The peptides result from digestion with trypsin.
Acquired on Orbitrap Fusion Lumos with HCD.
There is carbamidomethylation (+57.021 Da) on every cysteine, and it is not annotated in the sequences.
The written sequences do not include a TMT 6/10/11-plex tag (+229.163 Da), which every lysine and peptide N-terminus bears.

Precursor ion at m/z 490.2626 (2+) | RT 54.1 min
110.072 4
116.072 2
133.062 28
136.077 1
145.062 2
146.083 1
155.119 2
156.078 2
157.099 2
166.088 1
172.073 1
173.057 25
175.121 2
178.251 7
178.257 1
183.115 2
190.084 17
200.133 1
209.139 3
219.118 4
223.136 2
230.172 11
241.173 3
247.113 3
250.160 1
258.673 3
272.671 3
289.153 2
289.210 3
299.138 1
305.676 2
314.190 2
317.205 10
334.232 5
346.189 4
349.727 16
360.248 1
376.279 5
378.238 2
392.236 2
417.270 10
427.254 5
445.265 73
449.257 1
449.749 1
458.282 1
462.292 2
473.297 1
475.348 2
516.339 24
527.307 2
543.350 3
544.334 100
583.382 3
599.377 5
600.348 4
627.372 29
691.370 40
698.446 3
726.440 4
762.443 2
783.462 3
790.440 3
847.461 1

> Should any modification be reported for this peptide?
Yes: oxidation on M4.

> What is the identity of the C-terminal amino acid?
It is asparagine (N).

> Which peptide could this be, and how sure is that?
SQVM(+15.99)VGN
How sure: 99%

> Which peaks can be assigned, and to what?
b3 = 544.334 | b2 = 445.265 | b4 = 691.370 | b4-CH4SO = 627.372 | y1 = 133.062 | y2-NH3 = 173.057 | a3 = 516.339 | y2 = 190.084 | whole tag = 230.172 | b1 = 317.205 | a2 = 417.270 | b2-H2O = 427.254 | int. VM(+15.99)-CO = 219.118 | b5-CH4SO = 726.440 | b6-CH4SO = 783.462 | b5 = 790.440 | int. VM(+15.99) = 247.113 | a1 = 289.210 | a5 = 762.443 | y3 = 289.153 | int. VG = 157.099 | b3-NH3 = 527.307 | b6 = 847.461 | y2-H2O = 172.073

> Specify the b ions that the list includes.
b1, b2, b3, b4, b5 and b6.

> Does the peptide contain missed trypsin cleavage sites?
Missed cleavages: none.